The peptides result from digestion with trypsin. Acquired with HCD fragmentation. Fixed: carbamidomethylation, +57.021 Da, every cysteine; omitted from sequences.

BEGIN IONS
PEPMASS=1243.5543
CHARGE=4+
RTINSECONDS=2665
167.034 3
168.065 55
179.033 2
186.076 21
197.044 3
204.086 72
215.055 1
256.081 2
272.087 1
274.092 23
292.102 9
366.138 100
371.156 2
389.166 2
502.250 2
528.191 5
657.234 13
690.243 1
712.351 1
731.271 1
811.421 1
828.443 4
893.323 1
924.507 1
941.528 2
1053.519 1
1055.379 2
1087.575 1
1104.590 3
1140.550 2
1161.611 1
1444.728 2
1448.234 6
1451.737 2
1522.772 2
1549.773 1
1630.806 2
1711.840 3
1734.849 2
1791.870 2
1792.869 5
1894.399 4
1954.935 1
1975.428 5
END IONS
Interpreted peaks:
- b4, 389.166
- b5 +I, 502.250
- b8 +LNV, 828.443
- b9 +L, 941.528
- b10 +Y, 1104.590
- b11 +G, 1161.611
- b14 +PDA, 1444.728
- b3-H2O, 272.087
- b4-H2O, 371.156
- b7-NH3, 712.351
- b8-NH3, 811.421
- b9-NH3, 924.507
- oxonium HexNAc-2H2O, 168.065
- oxonium HexNAc-H2O, 186.076
- oxonium HexNAc, 204.086
- oxonium NeuAc-H2O, 274.092
- oxonium NeuAc, 292.102
- oxonium HexHexNAc, 366.138
- oxonium Hex2HexNAc, 528.191
- oxonium HexHexNAcNeuAc, 657.234
- Y1^2, 1448.234
- Y2^2, 1549.773
- Y3^2, 1630.806
Proposed peptide: SDSVILNVLYGPDAPTISPLN[Glycan:HexNAc5Hex6NeuAc1]TSYR
Match confidence: fairly confident, 90%
Mods: an N-glycan of composition HexNAc5Hex6NeuAc1 on N21
Cleavages seen: 7 of 24
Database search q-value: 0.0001